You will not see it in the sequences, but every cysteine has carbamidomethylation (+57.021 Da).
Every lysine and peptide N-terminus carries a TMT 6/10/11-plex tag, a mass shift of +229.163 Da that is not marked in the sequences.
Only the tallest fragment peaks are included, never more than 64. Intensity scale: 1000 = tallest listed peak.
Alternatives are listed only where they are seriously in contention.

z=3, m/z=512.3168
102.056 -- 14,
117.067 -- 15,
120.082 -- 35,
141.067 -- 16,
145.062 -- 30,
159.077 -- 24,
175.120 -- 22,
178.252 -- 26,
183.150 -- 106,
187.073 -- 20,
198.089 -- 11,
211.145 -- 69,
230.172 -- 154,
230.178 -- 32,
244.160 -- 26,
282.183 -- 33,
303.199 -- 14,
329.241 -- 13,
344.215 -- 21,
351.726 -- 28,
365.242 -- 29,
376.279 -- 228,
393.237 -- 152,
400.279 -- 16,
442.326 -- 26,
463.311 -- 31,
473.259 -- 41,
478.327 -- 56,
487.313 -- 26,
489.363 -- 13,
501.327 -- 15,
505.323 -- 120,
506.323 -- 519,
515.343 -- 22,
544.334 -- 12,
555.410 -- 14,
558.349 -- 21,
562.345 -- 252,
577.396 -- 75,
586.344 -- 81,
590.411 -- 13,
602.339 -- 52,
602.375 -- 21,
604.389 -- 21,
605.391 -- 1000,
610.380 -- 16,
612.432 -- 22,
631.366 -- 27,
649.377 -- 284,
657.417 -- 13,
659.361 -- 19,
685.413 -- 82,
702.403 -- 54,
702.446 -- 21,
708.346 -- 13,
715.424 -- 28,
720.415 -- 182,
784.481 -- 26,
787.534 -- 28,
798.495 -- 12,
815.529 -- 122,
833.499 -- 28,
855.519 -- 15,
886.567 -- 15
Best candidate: YLVPLASGEK, 99%
PTMs: only the fixed ones | Elemental formula: C66[13C]8H121N13[15N]2O19 | Mass error: +7.4 ppm | Matched intensity: 82% | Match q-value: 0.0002 | From protein: Acyl-CoA dehydrogenase domain protein (Dhaf_2863, B8FXG7) | Organism: Desulfitobacterium hafniense | Precursor neutral mass: 1533.929 Da | Order not fixed by the main ion series: none
Annotation:
- 376.279: y1 +K
- 505.323: y2 +E
- 562.345: y3 +G
- 649.377: y4 +S
- 720.415: y5 +A
- 833.499: y6 +L
- 393.237: b1 +Y
- 506.323: b2 +L
- 605.391: b3 +V
- 702.446: b4 +P
- 815.529: b5 +L
- 886.567: b6 +A
- 487.313: y2-H2O
- 244.160: y2-H2O++
- 544.334: y3-H2O
- 631.366: y4-H2O
- 702.403: y5-H2O
- 365.242: a1
- 478.327: a2
- 577.396: a3
- 787.534: a5
- 117.067: SG-CO internal
- 141.067: AS-H2O internal
- 145.062: SG internal
- 159.077: AS internal
- 183.150: PL-CO internal
- 187.073: GE internal
- 211.145: PL internal
- 282.183: PLA internal
- 102.056: immonium E
- 230.172: whole tag

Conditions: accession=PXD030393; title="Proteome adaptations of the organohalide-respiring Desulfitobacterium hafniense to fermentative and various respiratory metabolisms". Sampled organism(s): Desulfitobacterium hafniense DCB-2. Enzymatic digestion was performed using trypsin. MS instrument: Orbitrap Fusion Lumos | fragmentation: HCD.